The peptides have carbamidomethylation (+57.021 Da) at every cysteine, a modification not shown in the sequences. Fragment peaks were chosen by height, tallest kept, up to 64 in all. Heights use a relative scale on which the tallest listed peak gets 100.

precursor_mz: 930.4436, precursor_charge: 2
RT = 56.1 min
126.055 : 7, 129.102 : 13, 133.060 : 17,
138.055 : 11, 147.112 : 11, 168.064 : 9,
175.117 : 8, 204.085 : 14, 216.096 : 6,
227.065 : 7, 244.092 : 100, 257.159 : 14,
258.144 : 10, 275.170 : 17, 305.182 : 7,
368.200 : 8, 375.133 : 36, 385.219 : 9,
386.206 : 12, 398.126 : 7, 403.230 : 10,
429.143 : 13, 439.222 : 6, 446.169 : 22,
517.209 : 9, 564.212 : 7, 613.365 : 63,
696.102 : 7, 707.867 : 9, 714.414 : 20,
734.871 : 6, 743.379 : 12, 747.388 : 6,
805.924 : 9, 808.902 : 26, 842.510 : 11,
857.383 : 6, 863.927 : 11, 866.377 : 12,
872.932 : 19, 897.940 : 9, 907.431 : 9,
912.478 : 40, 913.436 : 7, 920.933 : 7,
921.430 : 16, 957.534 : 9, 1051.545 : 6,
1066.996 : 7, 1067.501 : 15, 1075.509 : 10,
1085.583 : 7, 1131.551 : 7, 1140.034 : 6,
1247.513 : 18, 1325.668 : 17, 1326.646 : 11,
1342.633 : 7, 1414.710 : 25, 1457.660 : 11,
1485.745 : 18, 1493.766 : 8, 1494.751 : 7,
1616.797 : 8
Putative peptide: DQMAAT[Formyl]EQDKTPLQQK
Match confidence: 85%
Could also be: -
Mods: formylation on T6
Monoisotopic mass: 1858.8731 Da
Mass error: -0.2 ppm
Intensity explained: 69%
Bonds covered: 13 of 15
From protein: Sarcoplasmic/endoplasmic reticulum calcium ATPase 1 (Atp2a1, Q8R429)
Position in protein: 237-252
Neutral mass: 1858.873 Da
Residues the ladder does not order: T6-E7, P12-L13
Matched peaks: 147.11 y1 | 275.17 y2 | 403.23 y3 | 613.37 y5 | 714.41 y6 | 842.51 y7 | 957.53 y8 | 1085.58 y9 | 1414.71 y12 | 707.87 y12^2 | 1485.75 y13 | 743.38 y13^2 | 1616.80 y14 | 808.90 y14^2 | 872.93 y15^2 | 244.09 b2 | 375.13 b3 | 446.17 b4 | 517.21 b5 | 1247.51 b11 | 1457.66 b13 | 857.38 b15^2 | 129.10 y1-18 | 257.16 y2-18 | 258.14 y2-17 | 385.22 y3-18 | 386.21 y3-17 | 1325.67 y11-18 | 1326.65 y11-17 | 734.87 y13-17^2 | 863.93 y15-18^2 | 227.07 b2-17 | 429.14 b4-17 | 216.10 a2 | 921.43 p-18^2

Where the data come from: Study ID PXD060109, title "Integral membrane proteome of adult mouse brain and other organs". The sample was prepared from Mus musculus. Digestion of the proteins employed trypsin.